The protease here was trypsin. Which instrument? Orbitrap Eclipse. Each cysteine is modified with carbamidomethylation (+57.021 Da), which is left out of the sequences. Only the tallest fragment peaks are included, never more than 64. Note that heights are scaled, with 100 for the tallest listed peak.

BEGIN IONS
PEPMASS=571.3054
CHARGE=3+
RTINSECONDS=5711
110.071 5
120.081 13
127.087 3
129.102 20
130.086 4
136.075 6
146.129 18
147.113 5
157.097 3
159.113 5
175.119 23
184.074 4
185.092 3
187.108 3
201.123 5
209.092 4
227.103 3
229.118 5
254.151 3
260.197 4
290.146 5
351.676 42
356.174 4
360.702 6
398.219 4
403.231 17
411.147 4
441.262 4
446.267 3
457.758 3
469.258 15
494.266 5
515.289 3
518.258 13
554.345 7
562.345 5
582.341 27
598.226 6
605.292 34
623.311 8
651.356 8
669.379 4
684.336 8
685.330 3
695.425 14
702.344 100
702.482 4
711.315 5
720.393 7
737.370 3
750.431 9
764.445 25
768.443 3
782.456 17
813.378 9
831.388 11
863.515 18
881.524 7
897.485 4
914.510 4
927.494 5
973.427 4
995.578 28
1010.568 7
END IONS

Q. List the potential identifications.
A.
#1 IAFHLLSVEPSDIDR [0.99]

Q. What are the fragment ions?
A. 702.34 is y6, 351.68 is y6^2, 605.29 is y5, 582.34 is b5, 764.45 is b7-H2O, 175.12 is y1, 863.52 is b8-H2O, 403.23 is y3, 782.46 is b7, 469.26 is b4, 695.43 is b6, 120.08 is immonium F, 518.26 is y4, 831.39 is y7, 813.38 is y7-H2O, 684.34 is y6-H2O, 1010.57 is b9, 554.35 is a5, 881.52 is b8, 201.12 is internal LS, 290.15 is y2, 159.11 is internal SV-CO, 229.12 is internal VE, 110.07 is immonium H, 398.22 is internal FHL, 441.26 is b8^2, 209.09 is internal EP-H2O, 356.17 is internal AFH, 227.10 is internal EP, 187.11 is internal SV, 157.10 is internal PS-CO, 185.09 is internal PS